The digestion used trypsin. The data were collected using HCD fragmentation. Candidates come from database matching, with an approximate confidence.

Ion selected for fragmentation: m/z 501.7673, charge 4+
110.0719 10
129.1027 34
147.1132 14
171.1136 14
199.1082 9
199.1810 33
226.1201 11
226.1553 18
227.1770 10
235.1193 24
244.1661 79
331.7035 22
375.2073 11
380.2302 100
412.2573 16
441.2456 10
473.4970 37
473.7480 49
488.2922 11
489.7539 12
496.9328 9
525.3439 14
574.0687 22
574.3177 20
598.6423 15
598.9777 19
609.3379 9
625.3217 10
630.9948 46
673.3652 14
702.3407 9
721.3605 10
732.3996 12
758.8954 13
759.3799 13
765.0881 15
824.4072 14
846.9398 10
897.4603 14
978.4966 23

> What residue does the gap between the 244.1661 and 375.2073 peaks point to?
The residue mass of methionine (M) is 131.0405, which matches the gap of 131.0412.

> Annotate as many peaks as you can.
y1 +K 147.1132
y2 +P 244.1661
y3 +M 375.2073
y4 +L 488.2922
y8 978.4966
y8++ 489.7539
y12++ 732.3996
y14++ +DN 846.9398
y15++ +T 897.4603
y15+++ 598.6423
y16+++ +P 630.9948
y16++++ 473.4970
b13++ 758.8954
y1-H2O 129.1027
y2-H2O 226.1553
y10-NH3++ 609.3379
y16++++ isotope 473.7480
y15+++ isotope 598.9777

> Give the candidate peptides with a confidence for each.
LPTDNQTKKPETYLMPK
Confidence in the match: almost certain
Alternative assignments: -